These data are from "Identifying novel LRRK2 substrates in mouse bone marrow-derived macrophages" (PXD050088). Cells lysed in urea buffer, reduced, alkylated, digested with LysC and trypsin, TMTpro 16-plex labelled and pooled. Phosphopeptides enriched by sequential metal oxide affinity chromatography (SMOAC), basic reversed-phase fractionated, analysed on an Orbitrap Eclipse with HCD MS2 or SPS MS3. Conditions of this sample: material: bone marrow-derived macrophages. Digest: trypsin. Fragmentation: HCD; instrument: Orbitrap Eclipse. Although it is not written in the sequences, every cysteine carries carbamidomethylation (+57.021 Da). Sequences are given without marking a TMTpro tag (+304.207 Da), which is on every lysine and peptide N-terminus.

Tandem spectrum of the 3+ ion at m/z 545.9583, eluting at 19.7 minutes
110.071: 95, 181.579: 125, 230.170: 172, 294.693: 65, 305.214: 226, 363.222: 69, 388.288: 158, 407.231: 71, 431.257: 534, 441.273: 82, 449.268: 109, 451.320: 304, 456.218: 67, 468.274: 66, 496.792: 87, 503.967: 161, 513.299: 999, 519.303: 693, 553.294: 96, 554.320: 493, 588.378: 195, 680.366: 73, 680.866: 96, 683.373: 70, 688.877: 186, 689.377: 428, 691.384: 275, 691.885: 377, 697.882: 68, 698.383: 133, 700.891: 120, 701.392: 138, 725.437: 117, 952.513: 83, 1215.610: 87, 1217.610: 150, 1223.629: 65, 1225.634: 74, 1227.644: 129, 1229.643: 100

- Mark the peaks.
  451.320 y_1 +K | 588.378 y_2 +H | 294.693 y_2++ | 725.437 y_3 +H | 363.222 y_3++ | 441.273 y_4++ +R | 554.320 y_6++ +PE | 456.218 b_5++ | 496.792 y_5-H2O++ | 431.257 b_2-H3PO4 | 407.231 b_5-H3PO4++ | 513.299 prec-H3PO4+++ | 110.071 H immonium | 305.214 cleaved tag

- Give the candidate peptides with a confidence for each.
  {"GS(+79.97)PERHHK": "99%"}

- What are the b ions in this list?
  b5.